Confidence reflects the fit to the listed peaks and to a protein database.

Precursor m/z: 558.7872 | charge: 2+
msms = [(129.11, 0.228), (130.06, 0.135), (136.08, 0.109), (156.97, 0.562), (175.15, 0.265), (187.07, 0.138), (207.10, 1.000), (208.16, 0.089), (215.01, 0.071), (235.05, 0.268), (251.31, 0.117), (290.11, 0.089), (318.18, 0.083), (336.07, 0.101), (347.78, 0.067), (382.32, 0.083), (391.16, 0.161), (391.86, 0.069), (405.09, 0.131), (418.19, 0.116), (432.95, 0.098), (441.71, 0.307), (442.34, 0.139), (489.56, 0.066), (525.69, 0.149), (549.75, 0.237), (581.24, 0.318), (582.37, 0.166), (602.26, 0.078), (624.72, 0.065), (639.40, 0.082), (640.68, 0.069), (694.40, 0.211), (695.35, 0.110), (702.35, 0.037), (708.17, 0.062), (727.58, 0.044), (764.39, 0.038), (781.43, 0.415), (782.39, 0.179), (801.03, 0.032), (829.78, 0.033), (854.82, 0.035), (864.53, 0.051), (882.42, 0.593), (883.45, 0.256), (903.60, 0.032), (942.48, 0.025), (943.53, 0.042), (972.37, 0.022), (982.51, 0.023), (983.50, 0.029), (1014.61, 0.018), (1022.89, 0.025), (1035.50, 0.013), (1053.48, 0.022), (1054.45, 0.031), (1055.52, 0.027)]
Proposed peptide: SFTSLYKDR
Match confidence: 0.99
Modifications: none
Molecular formula: C50H77N13O16
Error: -1.1 ppm
Share of listed intensity explained: 72%
Bond coverage: 7 of 8
Protein match: Centrosomal protein of 170 kDa (Cep170, Q6A065)
Organism: Mus musculus
Neutral mass: 1115.560 Da
Residues whose order the peaks leave open: S1-F2
Assignments: 136.08 imm(Y), 156.97 y1-H2O, 175.15 y1, 207.10 a2, 235.05 b2, 290.11 y2, 318.18 b3-H2O, 336.07 b3, 347.78 y5(2+), 382.32 y6-H2O(2+), 391.16 y6(2+), 405.09 b4-H2O, 418.19 y3, 441.71 y7(2+), 549.75 prec-H2O(2+), 581.24 y4, 694.40 y5, 695.35 y5 isotope, 764.39 y6-NH3, 781.43 y6, 782.39 y6 isotope, 864.53 y7-H2O, 882.42 y7, 883.45 y7 isotope, 942.48 b8

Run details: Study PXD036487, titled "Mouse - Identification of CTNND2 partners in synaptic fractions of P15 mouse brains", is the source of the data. The sample is from Mus musculus. Digestion: trypsin. Precursors were fragmented using HCD; instrument: Orbitrap Fusion. Low-resolution MS/MS; allow 0.5 m/z on fragment masses.